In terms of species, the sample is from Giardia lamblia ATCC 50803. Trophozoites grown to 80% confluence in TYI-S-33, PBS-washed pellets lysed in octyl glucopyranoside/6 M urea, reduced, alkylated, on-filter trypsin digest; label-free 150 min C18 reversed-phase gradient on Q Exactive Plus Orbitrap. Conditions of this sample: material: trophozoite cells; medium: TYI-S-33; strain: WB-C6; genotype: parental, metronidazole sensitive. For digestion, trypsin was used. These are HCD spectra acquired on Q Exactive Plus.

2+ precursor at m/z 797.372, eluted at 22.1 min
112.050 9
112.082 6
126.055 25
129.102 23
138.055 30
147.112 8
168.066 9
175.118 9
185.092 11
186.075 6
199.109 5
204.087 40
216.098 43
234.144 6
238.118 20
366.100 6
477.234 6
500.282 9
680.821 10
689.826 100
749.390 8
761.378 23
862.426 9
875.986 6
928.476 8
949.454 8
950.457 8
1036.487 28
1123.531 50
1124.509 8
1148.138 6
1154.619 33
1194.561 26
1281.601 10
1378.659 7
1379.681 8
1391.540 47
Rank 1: TNPSASSSTGNLDQSK
Match confidence: 99%
Elemental formula: C62H104N20O29
Matched intensity: 56%
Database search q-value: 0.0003
Source protein: Uncharacterized protein (GL50803_0017008, A0A644F5S5)
Neutral mass: 1592.729 Da
What each peak is:
129.102,y1-18
147.112,y1
185.092,internal PS
216.098,b2
234.144,y2
477.234,y4
680.821,y14-18^2
689.826,y14^2
761.378,y7
862.426,y8
949.454,y9
950.457,y9 isotope
1036.487,y10
1123.531,y11
1194.561,y12
1281.601,y13
1378.659,y14